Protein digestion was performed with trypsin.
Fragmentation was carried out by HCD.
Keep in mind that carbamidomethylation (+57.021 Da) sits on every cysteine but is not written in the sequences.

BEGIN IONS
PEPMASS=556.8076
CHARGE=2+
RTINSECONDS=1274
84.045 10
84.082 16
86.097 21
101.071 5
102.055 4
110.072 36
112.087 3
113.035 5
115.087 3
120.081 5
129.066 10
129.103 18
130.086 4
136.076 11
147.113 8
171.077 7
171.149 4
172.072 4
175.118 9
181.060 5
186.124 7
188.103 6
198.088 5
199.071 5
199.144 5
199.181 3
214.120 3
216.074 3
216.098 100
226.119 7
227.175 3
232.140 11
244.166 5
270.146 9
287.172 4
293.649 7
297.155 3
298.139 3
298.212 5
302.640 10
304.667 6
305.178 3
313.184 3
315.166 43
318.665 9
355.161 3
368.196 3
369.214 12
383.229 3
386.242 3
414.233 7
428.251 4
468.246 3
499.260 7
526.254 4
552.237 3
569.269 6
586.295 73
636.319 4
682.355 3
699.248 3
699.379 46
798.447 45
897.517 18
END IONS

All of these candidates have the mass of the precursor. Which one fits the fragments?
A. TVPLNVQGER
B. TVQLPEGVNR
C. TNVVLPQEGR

Chosen: C (TNVVLPQEGR).

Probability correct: 0.99
Peak assignments:
b2	216.098
y5	586.295
y6	699.379
y7	798.447
b3	315.166
imm. L/I	86.097
y8	897.517
y2	232.140
imm. E-H2O	84.045
y1	175.118
int. NV-CO	186.124
b4	414.233
int. PQ	226.119
y5 2+	293.649
y5-NH3	569.269
a2	188.103
int. VV	199.144
b2-NH3	199.071
imm. Q	101.071
b2-H2O	198.088
imm. E	102.055
a3	287.172
int. VV-CO	171.149
int. PQE	355.161
y6-NH3	682.355
b3-H2O	297.155
int. NV	214.120
int. LPQE	468.246
a4	386.242
int. NVV	313.184
imm. R-NH3	112.087
b3-NH3	298.139